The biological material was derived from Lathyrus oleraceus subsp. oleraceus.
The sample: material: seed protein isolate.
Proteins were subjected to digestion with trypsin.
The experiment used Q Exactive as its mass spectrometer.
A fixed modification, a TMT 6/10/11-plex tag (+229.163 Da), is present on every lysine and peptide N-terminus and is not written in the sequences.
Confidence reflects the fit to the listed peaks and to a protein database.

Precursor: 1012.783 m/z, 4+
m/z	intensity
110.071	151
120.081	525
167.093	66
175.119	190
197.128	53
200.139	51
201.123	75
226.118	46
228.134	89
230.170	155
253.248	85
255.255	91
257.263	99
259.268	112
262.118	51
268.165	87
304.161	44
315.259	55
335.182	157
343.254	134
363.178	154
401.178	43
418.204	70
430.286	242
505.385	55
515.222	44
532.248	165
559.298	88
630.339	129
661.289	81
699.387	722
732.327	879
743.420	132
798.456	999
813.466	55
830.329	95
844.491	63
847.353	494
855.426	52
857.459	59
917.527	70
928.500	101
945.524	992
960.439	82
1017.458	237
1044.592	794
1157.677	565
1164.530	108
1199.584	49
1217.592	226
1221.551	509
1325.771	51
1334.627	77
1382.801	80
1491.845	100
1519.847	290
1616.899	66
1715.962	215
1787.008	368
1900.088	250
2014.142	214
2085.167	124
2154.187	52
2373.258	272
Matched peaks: 175.119 = y1 +R | 304.161 = y2 +E | 418.204 = y3 +N | 532.248 = y4 +N | 661.289 = y5 +E | 732.327 = y6 +A | 847.353 = y7 +N(+0.98) | 960.439 = y8 +I | 1017.458 = y9 +G | 1164.530 = y10 +F | 1221.551 = y11 +G | 1334.627 = y12 +I | 343.254 = b1 +L | 430.286 = b2 +S | 699.387 = b5 +PGD | 798.456 = b6 +V | 945.524 = b7 +F | 1044.592 = b8 +V | 1157.677 = b9 +I | 1325.771 = b11 +PA | 1519.847 = b13 +GH | 1616.899 = b14 +P | 1715.962 = b15 +V | 1787.008 = b16 +A | 1900.088 = b17 +I | 2014.142 = b18 +N | 2085.167 = b19 +A | 401.178 = y3-NH3 | 515.222 = y4-NH3 | 830.329 = y7-NH3 | 2154.187 = b20-H2O | 315.259 = a1 | 917.527 = a7 | 1491.845 = a13 | 197.128 = PV internal | 200.139 = IN-CO internal | 226.118 = PAG internal | 228.134 = IN internal | 262.118 = GFG internal | 268.165 = PVA internal | 363.178 = PAGH internal | 559.298 = PAGHPV internal | 110.071 = imm(H) | 120.081 = imm(F) | 230.170 = whole tag
Match: LSPGDVFVIPAGHPVAINASSDLNLIGFGIN(+0.98)AENNER
Certainty: firm
Mods: deamidation on N31; Matched intensity: 85%; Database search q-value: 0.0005; Precursor neutral mass: 4047.103 Da; Order not fixed by the main ion series: P3-D5, P10-A11, G12-H13, S20-L25